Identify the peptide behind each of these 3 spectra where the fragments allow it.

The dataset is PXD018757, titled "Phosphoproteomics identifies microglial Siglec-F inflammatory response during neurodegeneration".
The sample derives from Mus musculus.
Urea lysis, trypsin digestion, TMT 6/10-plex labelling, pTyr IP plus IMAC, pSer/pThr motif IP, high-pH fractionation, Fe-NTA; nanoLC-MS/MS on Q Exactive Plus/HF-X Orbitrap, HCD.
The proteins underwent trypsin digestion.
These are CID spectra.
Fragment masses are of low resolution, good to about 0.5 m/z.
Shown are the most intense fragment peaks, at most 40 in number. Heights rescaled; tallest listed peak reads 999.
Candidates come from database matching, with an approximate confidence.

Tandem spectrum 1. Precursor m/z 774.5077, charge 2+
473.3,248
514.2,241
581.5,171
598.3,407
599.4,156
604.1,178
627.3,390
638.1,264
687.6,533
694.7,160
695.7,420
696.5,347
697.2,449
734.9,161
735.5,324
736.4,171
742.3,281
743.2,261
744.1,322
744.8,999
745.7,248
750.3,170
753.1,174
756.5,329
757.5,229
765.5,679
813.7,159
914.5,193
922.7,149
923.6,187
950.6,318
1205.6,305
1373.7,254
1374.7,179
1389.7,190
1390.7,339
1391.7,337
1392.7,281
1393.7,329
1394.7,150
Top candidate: [TMT6plex]-LLK[TMT6plex]HPNIVR
Chance of being right: 0.98
Lower-ranked matches: nothing close
Modifications: a TMT 6/10/11-plex tag on the N-terminus and a TMT 6/10/11-plex tag on K3
Elemental formula: C66[13C]8H128N18[15N]2O15
Calculated mass: 1547.0077 Da
Precursor error: -4.4 ppm
Residues the ladder does not order: L2-K3, P5-N6
Annotation: y5 at 598.3 | y6 +H at 735.5 | y8 +LK[TMT6plex] at 1205.6 | b3 +[TMT6plex]-LLK[TMT6plex] at 813.7 | b4 +H at 950.6 | b6++ +PN at 581.5 | b7++ +I at 638.1 | b8 +V at 1373.7 | b8++ at 687.6 | a4 at 922.7 | parent-H2O++ at 765.5 | y5 isotope at 599.4 | y6 isotope at 736.4 | b8 isotope at 1374.7

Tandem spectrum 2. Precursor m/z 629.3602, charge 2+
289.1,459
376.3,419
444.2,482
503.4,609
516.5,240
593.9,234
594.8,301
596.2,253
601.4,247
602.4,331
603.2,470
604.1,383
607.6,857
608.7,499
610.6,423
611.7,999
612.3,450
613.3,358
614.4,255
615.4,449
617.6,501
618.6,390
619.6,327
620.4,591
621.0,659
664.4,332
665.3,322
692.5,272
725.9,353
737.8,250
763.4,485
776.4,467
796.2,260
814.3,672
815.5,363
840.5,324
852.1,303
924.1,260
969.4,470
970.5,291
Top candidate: unidentified

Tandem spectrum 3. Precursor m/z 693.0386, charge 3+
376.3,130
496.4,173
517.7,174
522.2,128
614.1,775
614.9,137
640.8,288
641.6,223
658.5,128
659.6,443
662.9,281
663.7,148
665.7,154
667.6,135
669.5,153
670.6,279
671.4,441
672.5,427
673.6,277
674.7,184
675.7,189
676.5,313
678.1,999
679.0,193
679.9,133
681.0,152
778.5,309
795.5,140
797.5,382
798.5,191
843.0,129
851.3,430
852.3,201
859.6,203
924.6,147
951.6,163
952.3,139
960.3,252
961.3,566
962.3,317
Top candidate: [TMT6plex]-YESLELC[Carbamidomethyl]RPVLQQGR
Chance of being right: 0.95
Lower-ranked matches: nothing close
Modifications: a TMT 6/10/11-plex tag on the N-terminus and carbamidomethylation on C7
Elemental formula: C87[13C]4H150N25[15N]O27S
Calculated mass: 2076.0989 Da
Precursor error: -2.4 ppm
Residues the ladder does not order: S3-L4, L6-R8, P9-L11, Q13-G14
Annotation: y7 at 797.5 | y10++ +LC[Carbamidomethyl]R at 614.1 | y11++ +E at 678.1 | y13++ +SL at 778.5 | y14++ +E at 843.0 | b2 +[TMT6plex]-YE at 522.2 | b5 +SLE at 851.3 | b8++ +LC[Carbamidomethyl]R at 640.8 | b11++ +PVL at 795.5 | b12++ +Q at 859.6 | b14++ +QG at 952.3 | y7 isotope at 798.5 | b5 isotope at 852.3